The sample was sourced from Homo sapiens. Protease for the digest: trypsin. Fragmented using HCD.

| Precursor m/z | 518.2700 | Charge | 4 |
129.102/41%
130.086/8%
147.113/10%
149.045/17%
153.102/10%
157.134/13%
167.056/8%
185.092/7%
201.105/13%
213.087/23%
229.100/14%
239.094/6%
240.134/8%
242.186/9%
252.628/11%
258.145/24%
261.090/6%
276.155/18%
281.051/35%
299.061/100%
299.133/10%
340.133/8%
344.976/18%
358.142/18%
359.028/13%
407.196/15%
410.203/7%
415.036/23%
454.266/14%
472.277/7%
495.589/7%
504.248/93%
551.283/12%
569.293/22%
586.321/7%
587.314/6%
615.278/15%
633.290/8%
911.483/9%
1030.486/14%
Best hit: KLETNPDIKPSNVEPMEK with an M+1 precursor
Posterior probability: 0.90
Runners-up: none
PTMs: none | Chemical formula: C89H149N23O31S | Protein match: Guanine nucleotide-binding protein-like 3 (GNL3, Q9BVP2) | Taxon: Homo sapiens | Precursor neutral mass: 2069.051 Da (M+1 peak) | Stretches of unproven order: K1-L2, E3-T4, P6-I8, P10-V13
Peak identities:
y1	147.113
y2	276.155
y3	407.196
y4	504.248
y4²⁺	252.628
y5	633.290
y9	1030.486
b2	242.186
b4	472.277
b5	586.321
b8	911.483
y1-H2O	129.102
y1-NH3	130.086
y2-H2O	258.145
y5-H2O	615.278
b4-H2O	454.266
b5-NH3	569.293
int(PS)	185.092
int(PM-CO)	201.105
int(PD)	213.087
int(PM)	229.100
int(ME)	261.090
int(PSN)	299.133
int(EPM-H2O)	340.133
int(EPM)	358.142